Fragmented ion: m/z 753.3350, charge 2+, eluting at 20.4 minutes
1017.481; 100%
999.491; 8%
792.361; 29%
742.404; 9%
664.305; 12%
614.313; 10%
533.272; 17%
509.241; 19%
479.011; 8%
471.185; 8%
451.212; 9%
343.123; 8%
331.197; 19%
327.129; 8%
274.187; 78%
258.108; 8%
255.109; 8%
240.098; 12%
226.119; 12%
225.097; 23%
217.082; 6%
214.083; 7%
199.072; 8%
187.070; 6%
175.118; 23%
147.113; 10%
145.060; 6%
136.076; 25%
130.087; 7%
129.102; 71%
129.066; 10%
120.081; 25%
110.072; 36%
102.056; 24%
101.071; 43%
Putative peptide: GASGSEPQQMGSDVR (very high, 99%)
Modified residues: none | Molecular formula: C58H96N20O25S | Calculated mass: 1504.6576 Da | Precursor error: -1.4 ppm | Bonds covered: 7 of 14 | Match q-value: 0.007 | Organism: Homo sapiens | Observed mass: 1504.655 Da | Stretches of unproven order: G1-A2, S3-E6, P7-Q8, G11-D13
Fragment matches:
mz,ion
101.071,a2
102.056,immonium E
129.066,b2
145.060,int SG
175.118,y1
199.072,int SE-H2O
217.082,int SE
226.119,int PQ
255.109,b4-H2O
274.187,y2
471.185,b6-H2O
509.241,y9++
533.272,y5
664.305,y6
792.361,y7
1017.481,y9

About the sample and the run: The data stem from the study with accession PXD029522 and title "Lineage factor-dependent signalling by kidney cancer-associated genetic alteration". The biological source of the sample is Homo sapiens. Sample details: material: cells; health: clear cell renal cell carcinoma; treatment: anti-HIF2A pull-down. Digestion: trypsin. Spectra were recorded on Q Exactive using HCD fragmentation.